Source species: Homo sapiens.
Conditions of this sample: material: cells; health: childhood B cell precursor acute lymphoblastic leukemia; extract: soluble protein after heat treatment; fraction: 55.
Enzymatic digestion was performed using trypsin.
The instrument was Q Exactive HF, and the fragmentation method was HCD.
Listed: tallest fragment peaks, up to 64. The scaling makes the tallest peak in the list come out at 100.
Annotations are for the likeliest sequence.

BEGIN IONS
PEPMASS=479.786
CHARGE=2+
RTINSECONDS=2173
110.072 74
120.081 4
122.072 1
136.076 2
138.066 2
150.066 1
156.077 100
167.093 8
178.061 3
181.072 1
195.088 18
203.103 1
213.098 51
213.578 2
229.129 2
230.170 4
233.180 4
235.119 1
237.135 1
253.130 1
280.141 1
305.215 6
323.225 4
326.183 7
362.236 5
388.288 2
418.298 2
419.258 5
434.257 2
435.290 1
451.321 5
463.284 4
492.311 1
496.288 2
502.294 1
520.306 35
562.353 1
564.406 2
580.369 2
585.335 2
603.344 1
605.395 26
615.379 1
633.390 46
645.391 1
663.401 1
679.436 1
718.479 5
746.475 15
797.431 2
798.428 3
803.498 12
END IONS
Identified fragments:
156.077	y1 +H
213.098	y2 +G
326.183	y3 +L
496.288	y5 +GL
362.236	b1 +[TMTpro]-G
463.284	b2 +T
520.306	b3 +G
633.390	b4 +L
746.475	b5 +L
803.498	b6 +G
138.066	y1-H2O
195.088	y2-H2O
502.294	b3-H2O
615.379	b4-H2O
435.290	a2
492.311	a3
605.395	a4
718.479	a5
110.072	imm. H
305.215	tag ion
Best match: [TMTpro]-GTGLLGH
Certainty: 99%
Theoretical neutral mass: 957.5568 Da | Matched intensity: 85% | Backbone bonds with an ion: 6 of 6 | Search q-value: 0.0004 | Protein's organism: Homo sapiens | Observed mass: 957.557 Da | Residues the ladder does not order: none